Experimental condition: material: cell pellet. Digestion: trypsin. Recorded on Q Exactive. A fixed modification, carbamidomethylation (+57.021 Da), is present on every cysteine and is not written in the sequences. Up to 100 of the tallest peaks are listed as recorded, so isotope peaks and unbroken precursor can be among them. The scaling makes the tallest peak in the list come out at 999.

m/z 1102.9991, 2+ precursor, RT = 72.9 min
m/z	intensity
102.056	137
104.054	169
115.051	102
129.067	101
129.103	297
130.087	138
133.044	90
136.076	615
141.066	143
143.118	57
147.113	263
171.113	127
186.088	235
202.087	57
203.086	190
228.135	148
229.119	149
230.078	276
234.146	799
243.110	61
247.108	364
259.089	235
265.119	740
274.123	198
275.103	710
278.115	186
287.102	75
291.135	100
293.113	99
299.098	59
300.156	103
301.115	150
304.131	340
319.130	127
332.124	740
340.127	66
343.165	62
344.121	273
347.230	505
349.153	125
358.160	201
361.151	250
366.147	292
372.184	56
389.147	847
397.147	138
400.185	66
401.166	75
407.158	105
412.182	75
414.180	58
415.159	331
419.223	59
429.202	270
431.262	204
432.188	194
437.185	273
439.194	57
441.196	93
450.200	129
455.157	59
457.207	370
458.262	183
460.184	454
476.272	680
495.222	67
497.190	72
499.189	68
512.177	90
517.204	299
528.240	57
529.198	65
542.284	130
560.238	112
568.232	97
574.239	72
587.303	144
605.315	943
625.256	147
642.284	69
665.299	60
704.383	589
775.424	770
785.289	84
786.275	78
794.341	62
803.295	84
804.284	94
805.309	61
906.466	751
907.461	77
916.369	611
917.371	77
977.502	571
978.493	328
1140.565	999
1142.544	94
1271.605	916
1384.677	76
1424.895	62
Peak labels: 147.113: y1 +K, 234.146: y2 +S, 347.230: y3 +L, 476.272: y4 +E, 605.315: y5 +E, 704.383: y6 +V, 775.424: y7 +A, 906.466: y8 +M, 977.502: y9 +A, 1140.565: y10 +Y, 1271.605: y11 +M, 1384.677: y12 +L, 293.113: b2 +EY, 407.158: b4 +GG, 129.103: y1-H2O, 130.087: y1-NH3, 458.262: y4-H2O, 587.303: y5-H2O, 275.103: b2-H2O, 332.124: b3-H2O, 389.147: b4-H2O, 460.184: b5-H2O, 517.204: b6-H2O, 803.295: b9-H2O, 804.284: b9-NH3, 102.056: a1, 265.119: a2, 115.051: int GG, 129.067: int GA, 143.118: int AV-CO, 171.113: int AV, 186.088: int GGA, 203.086: int AM, 228.135: int NL, 229.119: int VE, 230.078: int DN, 243.110: int GGAG, 274.123: int AMA, 278.115: int YGG, 287.102: int GDN, 300.156: int AVE, 301.115: int AGGD, 343.165: int DNL, 344.121: int GGDN, 349.153: int YGGA, 358.160: int VEE, 366.147: int MYA, 400.185: int GDNL, 429.202: int AVEE, 437.185: int YAMA, 497.190: int MYAM, 104.054: imm M, 136.076: imm Y
Suggested sequence: EYGGAGGDNLMYAMAVEELSK
Estimated probability: 0.99
Modifications: none | Theoretical neutral mass: 2203.9766 Da | Error: +3.2 ppm | Explained intensity: 74% | Backbone bonds with an ion: 14 of 20 | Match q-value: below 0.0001 | Protein match: Cyclohex-1-ene-1-carbonyl-CoA dehydrogenase (bcd, A0A0B7GY05) | Protein positions: 58-78 | Neutral mass: 2203.984 Da